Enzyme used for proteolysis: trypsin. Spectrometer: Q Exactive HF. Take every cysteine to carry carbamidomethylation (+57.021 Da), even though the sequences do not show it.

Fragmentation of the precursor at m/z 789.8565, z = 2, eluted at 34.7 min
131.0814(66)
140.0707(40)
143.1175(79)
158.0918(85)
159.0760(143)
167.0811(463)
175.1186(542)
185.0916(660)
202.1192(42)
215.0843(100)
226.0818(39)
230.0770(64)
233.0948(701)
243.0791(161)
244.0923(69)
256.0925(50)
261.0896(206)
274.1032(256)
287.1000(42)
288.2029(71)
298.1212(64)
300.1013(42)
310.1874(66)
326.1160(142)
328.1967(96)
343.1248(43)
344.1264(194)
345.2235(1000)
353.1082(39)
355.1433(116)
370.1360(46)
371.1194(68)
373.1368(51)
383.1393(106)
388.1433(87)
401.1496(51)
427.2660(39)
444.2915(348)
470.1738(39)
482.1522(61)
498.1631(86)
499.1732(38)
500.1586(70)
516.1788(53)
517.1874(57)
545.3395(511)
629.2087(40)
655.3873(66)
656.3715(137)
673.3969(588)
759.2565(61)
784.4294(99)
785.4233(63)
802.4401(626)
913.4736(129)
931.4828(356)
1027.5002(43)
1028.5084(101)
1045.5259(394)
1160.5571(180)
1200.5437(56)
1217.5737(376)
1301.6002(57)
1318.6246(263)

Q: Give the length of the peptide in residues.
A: Its length is 14 residues.

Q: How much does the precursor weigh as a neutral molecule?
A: 1577.698 Da. Working: subtract the proton mass 1.00728 from the m/z, then multiply by 2.

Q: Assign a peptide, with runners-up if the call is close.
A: EMTGDNEEQTVGIR
Est. probability: 0.99

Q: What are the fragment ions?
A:
| m/z | ion |
|---|---|
| 131.0814 | int. TG-CO |
| 158.0918 | y1-NH3 |
| 159.0760 | int. TG |
| 175.1186 | y1 |
| 226.0818 | int. NE-H2O |
| 230.0770 | int. DN |
| 233.0948 | a2 |
| 243.0791 | b2-H2O |
| 244.0923 | int. NE |
| 256.0925 | int. TGD-H2O |
| 261.0896 | b2 |
| 274.1032 | int. TGD |
| 287.1000 | int. GDN |
| 288.2029 | y2 |
| 328.1967 | y3-NH3 |
| 344.1264 | b3-H2O |
| 345.2235 | y3 |
| 373.1368 | int. NEE |
| 388.1433 | int. TGDN |
| 401.1496 | b4-H2O |
| 427.2660 | y4-NH3 |
| 444.2915 | y4 |
| 516.1788 | b5-H2O |
| 545.3395 | y5 |
| 655.3873 | y6-H2O |
| 656.3715 | y6-NH3 |
| 673.3969 | y6 |
| 759.2565 | b7-H2O |
| 784.4294 | y7-H2O |
| 802.4401 | y7 |
| 913.4736 | y8-H2O |
| 931.4828 | y8 |
| 1028.5084 | y9-NH3 |
| 1045.5259 | y9 |
| 1160.5571 | y10 |
| 1200.5437 | y11-NH3 |
| 1217.5737 | y11 |
| 1301.6002 | y12-NH3 |
| 1318.6246 | y12 |

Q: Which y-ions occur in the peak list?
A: y1, y2, y3, y4, y5, y6, y7, y8, y9, y10, y11 and y12.

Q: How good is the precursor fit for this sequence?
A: Compared with the calculated m/z (789.8569), the error amounts to -0.4 ppm.

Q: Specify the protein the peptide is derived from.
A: Chaperonin GroEL (groEL, B4EXE2, Proteus mirabilis), residues 428 to 441.